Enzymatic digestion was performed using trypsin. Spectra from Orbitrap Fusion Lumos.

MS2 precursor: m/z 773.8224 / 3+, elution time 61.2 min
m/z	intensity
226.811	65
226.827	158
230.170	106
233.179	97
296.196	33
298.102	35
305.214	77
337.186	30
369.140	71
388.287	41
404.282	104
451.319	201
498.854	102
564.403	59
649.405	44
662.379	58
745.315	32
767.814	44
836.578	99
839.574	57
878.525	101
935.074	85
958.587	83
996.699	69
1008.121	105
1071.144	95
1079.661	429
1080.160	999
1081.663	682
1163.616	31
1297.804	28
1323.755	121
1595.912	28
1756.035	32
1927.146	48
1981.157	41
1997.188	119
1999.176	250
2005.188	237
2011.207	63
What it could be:
#1 (tmtpro)-VK(tmtpro)GEWDK(tmtpro)IK(tmtpro) (very strong)
Elemental formula: C83[13C]28H183N17[15N]8O26
Calculated monoisotopic mass: 2318.4468 Da
Backbone bonds with an ion: 6 of 8
Fragment assignments: 451.32 -> y(1), 564.40 -> y(2), 996.70 -> y(3), 498.85 -> y(3) 2+, 1297.80 -> y(5), 649.41 -> y(5) 2+, 958.59 -> y(8) 2+, 404.28 -> b(1), 836.58 -> b(2), 1323.76 -> b(6), 662.38 -> b(6) 2+, 1756.04 -> b(7), 878.53 -> b(7) 2+, 935.07 -> b(8) 2+, 767.81 -> precursor-H2O 3+, 305.21 -> tag ion